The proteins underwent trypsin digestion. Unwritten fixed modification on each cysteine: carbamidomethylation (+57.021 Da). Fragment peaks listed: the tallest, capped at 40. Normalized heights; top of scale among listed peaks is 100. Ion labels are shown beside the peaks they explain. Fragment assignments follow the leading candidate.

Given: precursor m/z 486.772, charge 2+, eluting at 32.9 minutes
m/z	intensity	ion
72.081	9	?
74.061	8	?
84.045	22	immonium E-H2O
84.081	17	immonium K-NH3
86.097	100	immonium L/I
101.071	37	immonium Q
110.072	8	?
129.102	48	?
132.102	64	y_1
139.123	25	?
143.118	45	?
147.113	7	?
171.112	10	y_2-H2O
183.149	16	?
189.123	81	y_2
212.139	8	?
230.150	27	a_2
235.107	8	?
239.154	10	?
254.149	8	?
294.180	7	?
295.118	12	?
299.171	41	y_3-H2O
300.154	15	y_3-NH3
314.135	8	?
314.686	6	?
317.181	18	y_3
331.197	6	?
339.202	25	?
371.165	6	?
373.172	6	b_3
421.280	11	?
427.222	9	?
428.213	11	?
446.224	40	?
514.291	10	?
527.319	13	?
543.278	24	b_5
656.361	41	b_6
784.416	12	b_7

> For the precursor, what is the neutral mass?
971.529 Da, found by subtracting 1.00728 from the m/z and multiplying the difference by 2.

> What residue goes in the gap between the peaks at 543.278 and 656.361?
The gap is 113.083, which matches leucine or isoleucine (L/I), residue mass 113.084.

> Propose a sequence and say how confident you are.
KEDLGIQGI, probability 99%

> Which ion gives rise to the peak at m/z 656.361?
The peak at m/z 656.361 is b_6: the first 6 residues (KEDLGI), charge 1+.

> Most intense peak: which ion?
Assignment for m/z 86.097: immonium L/I, i.e. the immonium ion of leucine or isoleucine.

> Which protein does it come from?
tRNA nucleotidyltransferase (SMACR_03810, A0A8S9A8F0), residues 614 to 622.

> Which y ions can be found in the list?
y1, y2 and y3.